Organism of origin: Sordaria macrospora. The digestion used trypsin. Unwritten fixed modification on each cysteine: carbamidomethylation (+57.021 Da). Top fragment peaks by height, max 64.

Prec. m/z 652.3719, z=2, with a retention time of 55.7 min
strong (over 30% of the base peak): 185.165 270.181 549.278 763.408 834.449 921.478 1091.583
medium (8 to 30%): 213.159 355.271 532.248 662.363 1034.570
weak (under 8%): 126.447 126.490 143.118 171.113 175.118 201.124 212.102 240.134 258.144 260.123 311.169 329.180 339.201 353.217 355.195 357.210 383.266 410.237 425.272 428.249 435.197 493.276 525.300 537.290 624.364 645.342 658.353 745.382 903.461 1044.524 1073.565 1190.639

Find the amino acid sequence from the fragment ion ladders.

The precursor ion (m/z 652.3719, charge 2+) has a neutral mass of 1302.729 Da.

y ladder, read from the C-terminal end, beginning with water plus a proton (19.018):
y1 175.118: +156.100 = R
y(n) 549.278: +374.160 = residues not identified by this step
y(n) 662.363: +113.085 = L/I
y(n) 763.408: +101.045 = T
y(n) 834.449: +71.041 = A
y(n) 921.478: +87.029 = S
y(n) 1034.570: +113.092 = L/I
y(n) 1091.583: +57.013 = G
y(n) 1190.639: +99.056 = V
MH+ minus the last y ion: 113.10 = L/I

b ions: N-terminus first, starting mass one proton (1.007):
b2 213.159: +212.152 = a mass that would fit L/I + V
b3 270.181: +57.022 = G
b4 383.266: +113.085 = L/I

Reading, N- to C-terminus: LVGLSATL[gap 374.160]R (unresolved stretches are given as masses). Mass does not tell L from I, so L stands for either.

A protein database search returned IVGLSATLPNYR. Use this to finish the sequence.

374.160 = PNY (calculated 374.159)
Whole peptide: calculated 1302.730 Da, measured 1302.729.

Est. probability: 0.99
Annotated peaks:
  175.118 y1+
  549.278 y4+
  662.363 y5+
  763.408 y6+
  834.449 y7+
  921.478 y8+
  1034.570 y9+
  1091.583 y10+
  1190.639 y11+
  213.159 b2+
  270.181 b3+
  383.266 b4+
  435.197 y3-NH3+
  532.248 y4-NH3+
  645.342 y5-NH3+
  903.461 y8-H2O+
  1073.565 y10-H2O+
  537.290 y10-H2O++
  624.364 b7-H2O+
  185.165 a2+
  355.271 a4+
  143.118 internal GL-CO
  171.113 internal GL
  201.124 internal LS
  212.102 internal PN
  240.134 internal GLS-H2O
  258.144 internal GLS
  260.123 internal SAT
  329.180 internal GLSA
  357.210 internal VGLS